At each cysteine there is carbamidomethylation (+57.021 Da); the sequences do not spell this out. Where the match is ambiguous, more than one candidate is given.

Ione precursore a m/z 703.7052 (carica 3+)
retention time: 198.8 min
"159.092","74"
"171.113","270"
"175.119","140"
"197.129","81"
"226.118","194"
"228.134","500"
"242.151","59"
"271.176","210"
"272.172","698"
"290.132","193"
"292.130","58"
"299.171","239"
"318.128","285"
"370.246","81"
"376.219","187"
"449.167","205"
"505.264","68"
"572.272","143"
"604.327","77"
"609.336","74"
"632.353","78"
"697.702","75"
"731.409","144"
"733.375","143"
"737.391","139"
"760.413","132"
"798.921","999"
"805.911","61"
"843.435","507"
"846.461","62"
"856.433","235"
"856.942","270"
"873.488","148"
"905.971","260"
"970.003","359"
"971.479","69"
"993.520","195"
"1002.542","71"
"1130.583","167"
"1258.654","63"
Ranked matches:
* GLGAVDPQLQHFIEVETQK	0.99
Modified residues: none | Elemental formula: C94H149N25O30 | Error: +1.7 ppm | Bond coverage: 13 of 18 | Species: Homo sapiens | Measured neutral mass: 2108.094 Da
Ions assigned: 376.219 y3, 505.264 y4, 604.327 y5, 733.375 y6, 846.461 y7, 993.520 y8, 1130.583 y9, 1258.654 y10, 798.921 y13(2+), 856.433 y14(2+), 905.971 y15(2+), 970.003 y17(2+), 171.113 b2, 228.134 b3, 299.171 b4, 271.176 a4, 697.702 parent-H2O(3+), 226.118 internal PQ, 242.151 internal QL, 856.942 y14(2+)+i

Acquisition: Species of origin: Homo sapiens. Acquired with HCD fragmentation.